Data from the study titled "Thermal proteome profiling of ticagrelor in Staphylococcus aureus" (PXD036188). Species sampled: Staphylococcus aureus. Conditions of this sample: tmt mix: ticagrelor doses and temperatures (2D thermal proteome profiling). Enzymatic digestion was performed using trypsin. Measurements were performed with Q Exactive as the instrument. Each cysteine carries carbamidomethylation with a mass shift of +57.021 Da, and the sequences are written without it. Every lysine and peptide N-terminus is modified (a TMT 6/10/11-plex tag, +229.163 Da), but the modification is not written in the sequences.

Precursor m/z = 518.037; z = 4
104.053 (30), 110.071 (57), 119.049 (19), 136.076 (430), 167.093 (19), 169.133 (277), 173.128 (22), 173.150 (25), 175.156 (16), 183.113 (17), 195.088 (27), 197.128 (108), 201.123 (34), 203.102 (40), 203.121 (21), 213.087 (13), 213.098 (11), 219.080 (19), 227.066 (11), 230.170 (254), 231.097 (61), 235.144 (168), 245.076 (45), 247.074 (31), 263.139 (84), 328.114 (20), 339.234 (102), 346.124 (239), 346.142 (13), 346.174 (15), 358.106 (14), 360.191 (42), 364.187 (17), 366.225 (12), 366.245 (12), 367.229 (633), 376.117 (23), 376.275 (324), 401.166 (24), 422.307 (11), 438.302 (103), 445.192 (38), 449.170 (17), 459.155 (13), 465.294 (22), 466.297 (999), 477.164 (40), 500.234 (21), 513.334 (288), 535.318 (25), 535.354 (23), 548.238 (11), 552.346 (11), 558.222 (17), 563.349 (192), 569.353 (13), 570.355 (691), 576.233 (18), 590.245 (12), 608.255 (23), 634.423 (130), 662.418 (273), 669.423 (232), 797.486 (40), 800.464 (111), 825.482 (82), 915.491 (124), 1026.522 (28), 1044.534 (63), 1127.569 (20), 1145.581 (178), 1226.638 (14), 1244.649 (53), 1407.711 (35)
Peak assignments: 104.053 immonium M, 110.071 immonium H, 136.076 immonium Y, 167.093 int GH-CO, 169.133 int VP-CO, 173.128 int VT-CO, 183.113 int VT-H2O, 195.088 int GH, 197.128 int VP, 201.123 int VT, 203.102 int TE-CO, 213.087 int TE-H2O, 219.080 int DM-CO, 227.066 int ED-H2O, 230.170 intact tag, 231.097 int TE, 235.144 int VY-CO, 245.076 int ED, 247.074 int DM, 263.139 int VY, 328.114 int TED-H2O, 339.234 a1, 346.124 int TED, 346.142 int DMV, 346.174 int YVT-H2O, 358.106 int EDM-H2O, 360.191 int PVY, 364.187 int YVT, 367.229 b1, 376.117 int EDM, 376.275 y1, 438.302 a2, 445.192 int VTED, 466.297 b2, 477.164 int TEDM, 513.334 y2, 535.354 a3, 552.346 y3-H2O, 563.349 b3, 570.355 y3, 634.423 a4, 662.418 b4, 669.423 y4, 797.486 a5, 800.464 y5, 825.482 b5, 915.491 y6, 1026.522 y7-H2O, 1044.534 y7, 1127.569 y8-H2O, 1145.581 y8, 1226.638 y9-H2O, 1244.649 y9, 1407.711 y10
Assignment: HVPVYVTEDMVGHK
Match confidence: confident
Runners-up: none
Chemical formula: C88[13C]8H151N21[15N]2O25S
Matched intensity: 95%
Cleavages seen: 13 of 13
Protein's organism: Staphylococcus aureus
Measured neutral mass: 2068.119 Da
Order not shown by the fragments: none